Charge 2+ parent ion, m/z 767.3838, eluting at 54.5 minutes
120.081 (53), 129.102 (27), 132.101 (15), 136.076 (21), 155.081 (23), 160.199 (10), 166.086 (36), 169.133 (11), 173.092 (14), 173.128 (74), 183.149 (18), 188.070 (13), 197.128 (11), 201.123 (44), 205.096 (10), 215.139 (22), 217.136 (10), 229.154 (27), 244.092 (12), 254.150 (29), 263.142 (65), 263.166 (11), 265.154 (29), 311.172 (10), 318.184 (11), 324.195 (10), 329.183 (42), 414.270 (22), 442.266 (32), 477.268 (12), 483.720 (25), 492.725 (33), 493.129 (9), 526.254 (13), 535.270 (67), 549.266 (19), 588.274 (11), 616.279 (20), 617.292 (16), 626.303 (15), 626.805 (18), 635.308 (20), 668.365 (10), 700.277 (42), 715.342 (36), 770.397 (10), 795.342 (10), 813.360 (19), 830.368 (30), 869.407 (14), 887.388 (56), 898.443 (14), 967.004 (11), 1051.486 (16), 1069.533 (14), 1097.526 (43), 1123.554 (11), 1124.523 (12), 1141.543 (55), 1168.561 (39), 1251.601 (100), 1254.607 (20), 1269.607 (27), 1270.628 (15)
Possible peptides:
#1 SLDYHVDGPIATVF 0.99
PTMs: none
Molecular formula: C71H104N16O22
Theoretical neutral mass: 1532.7511 Da
Error: +1.3 ppm
Explained intensity: 48%
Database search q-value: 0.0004
Source protein: Gamma-tubulin complex component 3 (TUBGCP3, Q96CW5)
Residues: 639-652
Protein's organism: Homo sapiens
Neutral mass: 1532.753 Da
Residues the ladder does not order: S1-L2, D3-V6
Explained peaks: 1251.601 is b12-H2O | 173.128 is a2 | 887.388 is b8 | 120.081 is immonium F | 201.123 is b2 | 1097.526 is b10 | 1168.561 is b11 | 715.342 is b6 | 166.086 is y1 | 492.725 is b9^2 | 830.368 is b7 | 265.154 is y2 | 1269.607 is b12 | 483.720 is b9-H2O^2 | 155.081 is int(GP) | 136.076 is immonium Y | 635.308 is b12^2 | 549.266 is b10^2 | 626.805 is b12-H2O^2 iso1 | 626.303 is b12-H2O^2 | 1069.533 is a10 | 173.092 is int(AT)

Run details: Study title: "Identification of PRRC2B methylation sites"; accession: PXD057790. The sample is from Homo sapiens. The sample: strain: HEK 293T; extract: chymotrypsin digest. Digestion protease: chymotrypsin. The fragmentation method was HCD, and the measurements were made on Q Exactive.